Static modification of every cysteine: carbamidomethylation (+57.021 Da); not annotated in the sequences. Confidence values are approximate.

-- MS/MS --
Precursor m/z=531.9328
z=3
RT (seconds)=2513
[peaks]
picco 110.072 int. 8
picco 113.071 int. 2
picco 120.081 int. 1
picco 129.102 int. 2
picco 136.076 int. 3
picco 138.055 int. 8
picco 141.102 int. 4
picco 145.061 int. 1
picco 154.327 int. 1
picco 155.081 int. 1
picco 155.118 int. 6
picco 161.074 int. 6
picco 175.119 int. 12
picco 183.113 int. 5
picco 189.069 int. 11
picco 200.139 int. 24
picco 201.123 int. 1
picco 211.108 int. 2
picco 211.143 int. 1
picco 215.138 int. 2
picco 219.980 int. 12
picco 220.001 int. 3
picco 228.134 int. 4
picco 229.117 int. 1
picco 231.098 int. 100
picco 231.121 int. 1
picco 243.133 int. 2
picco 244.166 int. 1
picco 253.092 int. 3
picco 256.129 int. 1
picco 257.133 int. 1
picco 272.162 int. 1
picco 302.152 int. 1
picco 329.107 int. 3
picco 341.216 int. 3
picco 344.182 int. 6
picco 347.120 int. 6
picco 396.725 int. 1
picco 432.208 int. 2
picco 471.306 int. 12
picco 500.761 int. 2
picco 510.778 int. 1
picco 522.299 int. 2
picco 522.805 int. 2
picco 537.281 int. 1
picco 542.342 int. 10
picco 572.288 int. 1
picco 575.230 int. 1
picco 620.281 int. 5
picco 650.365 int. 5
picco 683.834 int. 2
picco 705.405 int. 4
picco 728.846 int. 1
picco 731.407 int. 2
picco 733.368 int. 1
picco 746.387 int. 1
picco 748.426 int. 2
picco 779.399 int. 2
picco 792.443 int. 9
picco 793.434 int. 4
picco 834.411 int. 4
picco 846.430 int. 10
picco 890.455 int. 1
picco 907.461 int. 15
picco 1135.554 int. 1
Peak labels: 175.12: y1+, 471.31: y4+, 542.34: y5+, 705.41: y6+, 792.44: y7+, 396.73: y7++, 907.46: y8+, 510.78: y9++, 683.83: y13++, 228.13: b2+, 211.11: b2-NH3+, 200.14: a2+, 347.12: int(SGSD), 136.08: imm. Y
Best hit: NISGSDIDSYAPAKR (99%)
Modifications: none; Chemical formula: C67H108N20O25; Intensity explained: 29%; Backbone bonds with an ion: 8 of 14; Protein's organism: Drosophila melanogaster; Stretches of unproven order: N1-I2, S3-D6, P12-K14

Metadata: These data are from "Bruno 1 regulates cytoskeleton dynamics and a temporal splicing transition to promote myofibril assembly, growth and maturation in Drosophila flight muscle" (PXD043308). The sample derives from Drosophila melanogaster. Dissected flight muscle (30 flies per sample) processed with iST kit (trypsin); peptides separated on 25 cm C18 nanoLC column, 100 min gradient; Q Exactive HF, data-dependent top-10 acquisition, label-free. Protease for the digest: trypsin. The peptide ions were fragmented by HCD; the mass spectrometer was Q Exactive HF.